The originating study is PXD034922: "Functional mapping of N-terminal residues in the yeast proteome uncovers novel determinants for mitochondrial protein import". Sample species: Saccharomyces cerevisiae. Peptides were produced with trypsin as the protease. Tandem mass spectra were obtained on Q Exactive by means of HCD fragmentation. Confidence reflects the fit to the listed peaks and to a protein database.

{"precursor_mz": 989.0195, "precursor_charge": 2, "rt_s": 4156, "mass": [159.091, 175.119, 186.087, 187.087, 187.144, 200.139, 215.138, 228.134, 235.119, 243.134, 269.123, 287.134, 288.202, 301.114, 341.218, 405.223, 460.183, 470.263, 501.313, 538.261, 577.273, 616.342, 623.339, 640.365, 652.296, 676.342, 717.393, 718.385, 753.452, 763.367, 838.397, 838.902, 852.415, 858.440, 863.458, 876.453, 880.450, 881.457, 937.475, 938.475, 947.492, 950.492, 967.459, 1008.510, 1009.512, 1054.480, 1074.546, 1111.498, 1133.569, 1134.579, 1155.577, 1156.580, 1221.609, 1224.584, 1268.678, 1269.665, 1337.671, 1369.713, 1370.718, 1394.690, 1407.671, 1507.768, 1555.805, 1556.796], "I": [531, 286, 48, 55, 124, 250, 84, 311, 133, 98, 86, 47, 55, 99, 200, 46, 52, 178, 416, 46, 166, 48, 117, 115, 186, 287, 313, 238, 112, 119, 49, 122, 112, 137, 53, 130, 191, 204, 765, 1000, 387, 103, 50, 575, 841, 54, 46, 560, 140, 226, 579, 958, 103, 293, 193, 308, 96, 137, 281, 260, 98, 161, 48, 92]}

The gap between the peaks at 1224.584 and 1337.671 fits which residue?
The difference is 113.087, which corresponds to leucine or isoleucine (L/I), residue mass 113.084.

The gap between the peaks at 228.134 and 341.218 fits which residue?
A gap of 113.084 fits leucine or isoleucine (L/I), residue mass 113.084.

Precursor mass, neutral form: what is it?
1976.024 Da, which is the difference m/z − 1.00728 multiplied by 2.

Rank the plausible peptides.
NILELGLIGSDSINNYNK
Reliability: very high, 99%

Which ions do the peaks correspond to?
y4	538.261
y5	652.296
y7	852.415
y9	1054.480
y10	1111.498
y11	1224.584
y12	1337.671
y13	1394.690
y14	1507.768
b2	228.134
b3	341.218
b4	470.263
b6	640.365
b7	753.452
b6-NH3	623.339
a2	200.139

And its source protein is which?
N-terminal acetyltransferase B complex subunit MDM20 (MDM20, Q12387), residues 366 to 383.

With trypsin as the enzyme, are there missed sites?
It has none.

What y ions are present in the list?
y4, y5, y7, y9, y10, y11, y12, y13 and y14.